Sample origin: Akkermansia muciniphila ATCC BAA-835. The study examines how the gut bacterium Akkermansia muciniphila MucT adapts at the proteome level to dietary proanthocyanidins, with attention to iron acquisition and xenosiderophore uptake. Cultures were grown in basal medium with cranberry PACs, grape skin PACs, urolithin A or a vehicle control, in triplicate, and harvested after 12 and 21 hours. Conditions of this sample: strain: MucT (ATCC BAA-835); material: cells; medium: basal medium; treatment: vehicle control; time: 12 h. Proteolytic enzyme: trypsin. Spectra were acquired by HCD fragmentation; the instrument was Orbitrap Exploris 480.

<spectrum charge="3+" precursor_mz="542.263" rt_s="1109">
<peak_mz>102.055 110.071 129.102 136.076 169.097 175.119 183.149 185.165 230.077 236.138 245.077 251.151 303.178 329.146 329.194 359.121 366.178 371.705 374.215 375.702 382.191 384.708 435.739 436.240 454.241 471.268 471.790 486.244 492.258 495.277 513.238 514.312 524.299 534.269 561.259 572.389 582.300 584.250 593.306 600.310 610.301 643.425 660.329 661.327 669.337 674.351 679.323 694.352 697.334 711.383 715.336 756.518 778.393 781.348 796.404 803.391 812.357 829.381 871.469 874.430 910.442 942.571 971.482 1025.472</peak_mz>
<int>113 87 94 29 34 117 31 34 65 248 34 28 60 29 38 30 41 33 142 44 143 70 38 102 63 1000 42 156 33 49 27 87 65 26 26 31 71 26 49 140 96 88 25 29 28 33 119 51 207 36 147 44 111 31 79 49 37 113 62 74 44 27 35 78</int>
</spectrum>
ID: IMHLDSVNDEPAQR (high)
Modified residues: none; Chemical formula: C67H109N21O24S; Monoisotopic mass: 1623.7675 Da; Bond coverage: 11 of 13; Taxon: Akkermansia muciniphila
Peak labels:
- immonium E, 102.055
- immonium H, 110.071
- int. PA, 169.097
- y_1, 175.119
- int. ND, 230.077
- y_4^2, 236.138
- int. DE, 245.077
- int. HL, 251.151
- y_2, 303.178
- int. NDE, 359.121
- int. HLD, 366.178
- y_3, 374.215
- b_3, 382.191
- y_4-17, 454.241
- y_4, 471.268
- b_4, 495.277
- b_9^2, 513.238
- y_5-18, 582.300
- y_5, 600.310
- b_5, 610.301
- a_6, 669.337
- b_6-18, 679.323
- b_6, 697.334
- y_6, 715.336
- b_7-18, 778.393
- b_7, 796.404
- y_7-17, 812.357
- y_7, 829.381
- b_8, 910.442
- b_9, 1025.472
Likely also present: AAGEIAGLKVR [z=2] - b_4 329.146, y_5 572.389, y_6 643.425, y_9 942.571